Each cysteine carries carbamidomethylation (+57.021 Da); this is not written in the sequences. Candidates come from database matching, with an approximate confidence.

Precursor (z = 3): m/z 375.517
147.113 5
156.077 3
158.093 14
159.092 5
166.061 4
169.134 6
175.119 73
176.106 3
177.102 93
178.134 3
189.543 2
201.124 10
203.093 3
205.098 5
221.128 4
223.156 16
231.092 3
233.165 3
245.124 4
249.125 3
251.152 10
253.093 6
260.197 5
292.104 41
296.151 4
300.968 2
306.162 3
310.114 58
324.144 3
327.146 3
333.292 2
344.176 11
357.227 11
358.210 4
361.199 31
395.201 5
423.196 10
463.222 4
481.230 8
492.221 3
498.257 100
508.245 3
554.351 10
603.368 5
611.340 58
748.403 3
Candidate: GFGDHIHWR [0.99]
Chemical formula: C52H69N17O12 | Cleavages seen: 6 of 8 | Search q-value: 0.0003 | Measured neutral mass: 1123.529 Da | Order not shown by the fragments: G1-F2, G3-D4
Fragment annotation:
* 175.12 = y(1)
* 361.20 = y(2)
* 498.26 = y(3)
* 611.34 = y(4)
* 748.40 = y(5)
* 205.10 = b(2)
* 158.09 = y(1)-NH3
* 344.18 = y(2)-NH3
* 481.23 = y(3)-NH3
* 177.10 = a(2)
* 223.16 = HI-CO internal
* 251.15 = HI internal
* 253.09 = DH internal
* 296.15 = HW-CO internal
* 310.11 = GDH internal
* 324.14 = HW internal
* 423.20 = GDHI internal
* 159.09 = imm W

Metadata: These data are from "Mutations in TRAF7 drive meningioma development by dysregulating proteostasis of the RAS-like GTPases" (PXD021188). The sample material stems from Homo sapiens. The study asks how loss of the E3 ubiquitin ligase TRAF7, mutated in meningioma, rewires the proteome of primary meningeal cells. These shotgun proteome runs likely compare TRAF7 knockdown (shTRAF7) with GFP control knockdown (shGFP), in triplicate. Tryptic digests of meningeal cells; about 3 µg peptides on an Ultimate 3000 RSLCnano with in-house C18 column and 140 min gradient, coupled to a Q Exactive HF; data-dependent top-16 acquisition, positive mode, HCD. Experimental condition: material: primary meningeal cells; extract: tryptic digest, total proteome. Digested with trypsin. Recorded on Q Exactive HF.